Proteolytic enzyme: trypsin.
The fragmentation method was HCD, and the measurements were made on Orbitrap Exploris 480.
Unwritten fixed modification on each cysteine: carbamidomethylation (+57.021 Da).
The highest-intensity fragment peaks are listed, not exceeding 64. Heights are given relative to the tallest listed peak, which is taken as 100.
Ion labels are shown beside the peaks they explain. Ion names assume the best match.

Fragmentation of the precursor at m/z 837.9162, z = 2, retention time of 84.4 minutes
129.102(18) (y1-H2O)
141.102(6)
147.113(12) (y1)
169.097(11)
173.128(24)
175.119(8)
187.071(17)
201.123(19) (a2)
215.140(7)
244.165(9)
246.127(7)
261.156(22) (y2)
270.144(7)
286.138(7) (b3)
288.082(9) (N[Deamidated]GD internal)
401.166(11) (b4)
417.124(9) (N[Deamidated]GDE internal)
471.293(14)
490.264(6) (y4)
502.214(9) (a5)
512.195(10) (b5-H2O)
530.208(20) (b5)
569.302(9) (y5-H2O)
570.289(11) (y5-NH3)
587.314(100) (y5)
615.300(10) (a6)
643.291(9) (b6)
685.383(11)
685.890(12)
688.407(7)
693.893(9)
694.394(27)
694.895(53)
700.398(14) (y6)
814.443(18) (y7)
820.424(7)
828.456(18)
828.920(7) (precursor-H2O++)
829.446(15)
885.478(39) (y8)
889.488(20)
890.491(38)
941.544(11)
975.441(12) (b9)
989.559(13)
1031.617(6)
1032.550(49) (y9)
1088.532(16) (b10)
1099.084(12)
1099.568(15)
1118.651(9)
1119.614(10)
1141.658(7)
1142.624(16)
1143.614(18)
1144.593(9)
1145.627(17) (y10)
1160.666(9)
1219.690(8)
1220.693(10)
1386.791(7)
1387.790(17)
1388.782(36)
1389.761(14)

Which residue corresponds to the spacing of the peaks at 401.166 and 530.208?
Gap: 129.042 | Match: glutamate (E) | Residue mass: 129.043

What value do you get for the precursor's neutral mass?
Neutral mass: 1673.818 Da; formula: (m/z − 1.00728) × 2.

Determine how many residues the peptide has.
Residue count: 15.

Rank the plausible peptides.
LN[Deamidated]GDELFANIPTQNK
Probability correct: 0.98